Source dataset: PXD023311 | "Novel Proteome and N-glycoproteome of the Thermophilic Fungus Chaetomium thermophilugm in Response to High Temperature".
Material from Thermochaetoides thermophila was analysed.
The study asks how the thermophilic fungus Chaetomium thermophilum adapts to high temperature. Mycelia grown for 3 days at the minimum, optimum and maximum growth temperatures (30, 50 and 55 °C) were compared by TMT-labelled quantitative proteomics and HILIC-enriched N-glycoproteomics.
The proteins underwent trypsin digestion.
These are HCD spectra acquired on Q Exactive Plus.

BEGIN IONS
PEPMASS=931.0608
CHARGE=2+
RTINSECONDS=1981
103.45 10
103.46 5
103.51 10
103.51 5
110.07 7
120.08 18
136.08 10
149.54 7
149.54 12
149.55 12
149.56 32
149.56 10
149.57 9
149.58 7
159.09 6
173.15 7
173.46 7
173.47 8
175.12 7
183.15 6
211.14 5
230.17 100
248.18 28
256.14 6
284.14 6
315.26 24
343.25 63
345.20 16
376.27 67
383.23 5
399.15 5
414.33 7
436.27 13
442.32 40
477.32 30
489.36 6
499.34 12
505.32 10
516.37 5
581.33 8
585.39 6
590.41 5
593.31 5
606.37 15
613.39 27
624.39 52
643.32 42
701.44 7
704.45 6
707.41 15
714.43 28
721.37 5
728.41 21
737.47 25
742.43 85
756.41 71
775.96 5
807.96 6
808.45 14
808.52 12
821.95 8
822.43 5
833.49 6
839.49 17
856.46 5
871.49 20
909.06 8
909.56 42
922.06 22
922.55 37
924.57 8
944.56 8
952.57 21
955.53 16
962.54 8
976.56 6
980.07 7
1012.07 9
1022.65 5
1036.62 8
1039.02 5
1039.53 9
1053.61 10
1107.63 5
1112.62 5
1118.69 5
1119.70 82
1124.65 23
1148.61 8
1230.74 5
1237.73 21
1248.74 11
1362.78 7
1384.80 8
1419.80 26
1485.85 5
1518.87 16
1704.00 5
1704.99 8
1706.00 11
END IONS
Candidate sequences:
#1 [TMT6plex]-LVGNEPITAIFTK[TMT6plex], 99%
Calculated monoisotopic mass: 1860.1126 Da | Intensity explained: 60% | Cleavages seen: 12 of 12 | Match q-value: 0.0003 | From protein: Uncharacterized protein (CTHT_0068880, G0SH65) | Observed mass: 1860.107 Da
Identified fragments: {"376.27": "y1+ +K[TMT6plex]", "477.32": "y2+ +T", "624.39": "y3+ +F", "737.47": "y4+ +I", "808.52": "y5+ +A", "909.56": "y6+ +T", "1022.65": "y7+ +I", "1119.70": "y8+ +P", "1248.74": "y9+ +E", "1362.78": "y10+ +N", "1419.80": "y11+ +G", "1518.87": "y12+ +V", "343.25": "b1+ +[TMT6plex]-L", "442.32": "b2+ +V", "499.34": "b3+ +G", "613.39": "b4+ +N", "742.43": "b5+ +E", "839.49": "b6+ +P", "952.57": "b7+ +I", "1053.61": "b8+ +T", "1124.65": "b9+ +A", "1237.73": "b10+ +I", "1384.80": "b11+ +F", "1485.85": "b12+ +T", "1230.74": "y9-H2O+", "315.26": "a1+", "414.33": "a2+", "585.39": "a4+", "714.43": "a5+", "924.57": "a7+", "922.06": "p-H2O++", "922.55": "p-NH3++", "183.15": "internal PI-CO", "211.14": "internal PI", "383.23": "internal PITA", "120.08": "imm. F", "230.17": "cleaved tag"}